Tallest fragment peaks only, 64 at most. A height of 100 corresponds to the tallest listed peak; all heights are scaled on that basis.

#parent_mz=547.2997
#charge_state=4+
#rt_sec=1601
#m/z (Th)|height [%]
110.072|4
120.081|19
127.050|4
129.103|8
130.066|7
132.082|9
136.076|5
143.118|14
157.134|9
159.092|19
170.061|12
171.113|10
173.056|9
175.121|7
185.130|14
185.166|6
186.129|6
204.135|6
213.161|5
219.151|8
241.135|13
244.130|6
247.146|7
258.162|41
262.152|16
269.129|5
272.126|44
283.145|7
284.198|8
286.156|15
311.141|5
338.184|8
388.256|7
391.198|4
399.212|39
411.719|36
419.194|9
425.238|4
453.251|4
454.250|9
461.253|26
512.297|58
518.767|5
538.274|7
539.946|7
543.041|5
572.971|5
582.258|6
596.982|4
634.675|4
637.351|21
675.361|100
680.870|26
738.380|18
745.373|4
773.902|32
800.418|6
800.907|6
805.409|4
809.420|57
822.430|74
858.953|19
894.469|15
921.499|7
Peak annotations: 204.14: y2 +GK, 388.26: y4 +LA, 637.35: y11++, 425.24: y11+++, 680.87: y12++ +S, 454.25: y12+++, 738.38: y13++ +D, 773.90: y14++ +A, 809.42: y15++ +A, 539.95: y15+++, 858.95: y16++ +V, 572.97: y16+++, 894.47: y17++ +A, 286.16: b2 +WV, 129.10: y1-H2O, 800.42: y15-H2O++, 800.91: y15-NH3++, 258.16: a2, 543.04: prec-NH3++++, 284.20: internal VLA, 136.08: imm. Y, 159.09: imm. W
Candidates:
1) WVLAVAADSPYKRPEDLAGK, confident, 99%
Modified residues: none
Elemental formula: C100H156N26O29
Monoisotopic mass: 2185.1532 Da
Error: +7.6 ppm
Matched intensity: 34%
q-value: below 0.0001
Protein: ATP phosphoribosyltransferase (hisG, A0A4P6HH31)
Precursor neutral mass: 2185.170 Da
Order taken from the database: W1-V2, P10-D16, L17-A18, G19-K20

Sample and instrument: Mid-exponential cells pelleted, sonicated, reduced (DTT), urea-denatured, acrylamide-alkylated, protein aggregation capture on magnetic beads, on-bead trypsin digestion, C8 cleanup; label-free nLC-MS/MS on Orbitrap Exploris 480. The peptides result from digestion with trypsin. The spectra come from Orbitrap Exploris 480, and fragmentation was by HCD.